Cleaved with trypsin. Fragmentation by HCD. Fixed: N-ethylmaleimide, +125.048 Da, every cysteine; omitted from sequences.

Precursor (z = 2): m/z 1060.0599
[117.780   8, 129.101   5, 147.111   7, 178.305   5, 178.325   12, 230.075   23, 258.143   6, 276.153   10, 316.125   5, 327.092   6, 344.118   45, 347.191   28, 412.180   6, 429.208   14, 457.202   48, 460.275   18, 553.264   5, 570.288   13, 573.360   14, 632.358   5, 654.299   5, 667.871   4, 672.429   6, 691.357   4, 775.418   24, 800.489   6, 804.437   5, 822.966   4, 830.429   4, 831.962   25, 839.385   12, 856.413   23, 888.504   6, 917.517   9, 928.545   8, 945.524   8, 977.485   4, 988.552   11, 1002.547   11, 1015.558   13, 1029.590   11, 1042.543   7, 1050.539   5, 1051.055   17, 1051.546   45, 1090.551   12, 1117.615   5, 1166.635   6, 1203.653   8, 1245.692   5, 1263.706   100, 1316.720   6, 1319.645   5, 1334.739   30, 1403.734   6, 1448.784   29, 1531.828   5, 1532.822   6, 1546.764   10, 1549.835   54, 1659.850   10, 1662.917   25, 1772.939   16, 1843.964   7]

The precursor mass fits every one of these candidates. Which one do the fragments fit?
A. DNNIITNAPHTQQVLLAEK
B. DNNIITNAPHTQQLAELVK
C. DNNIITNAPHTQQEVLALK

Candidate A. Matched b and y ion counts: 33 for A, 24 for B and 24 for C.

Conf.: 0.99
Assignments: 1263.706 [y11]; 1549.835 [y14]; 457.202 [b4]; 1051.546 [parent-NH3++]; 344.118 [b3]; 1334.739 [y12]; 1448.784 [y13]; 347.191 [y3]; 831.962 [y15++]; 1662.917 [y15]; 775.418 [y14++]; 856.413 [b8]; 230.075 [b2]; 460.275 [y4]; 1051.055 [parent-H2O++]; 1772.939 [b16]; 573.360 [y5]; 429.208 [a4]; 570.288 [b5]; 839.385 [b8-NH3]; 1002.547 [y18++]; 1029.590 [y9]; 1546.764 [b14]; 276.153 [y2]; 1659.850 [b15]; 928.545 [y8]; 945.524 [y17++]; 1843.964 [b17]; 147.111 [y1]; 888.504 [y16++]; 1166.635 [y10]; 800.489 [y7]; 1316.720 [y12-H2O]; 1532.822 [y14-NH3]; 672.429 [y6]; 258.143 [y2-H2O]; 327.092 [b3-NH3]; 1531.828 [y14-H2O]; 553.264 [b5-NH3]; 1245.692 [y11-H2O]; 654.299 [b6-NH3]; 129.101 [y1-H2O]; 632.358 [y11++]; 316.125 [a3]; 1319.645 [b12]; 667.871 [y12++]; 691.357 [internal PHTQQV]; 830.429 [b15++]; 822.966 [y15-H2O++]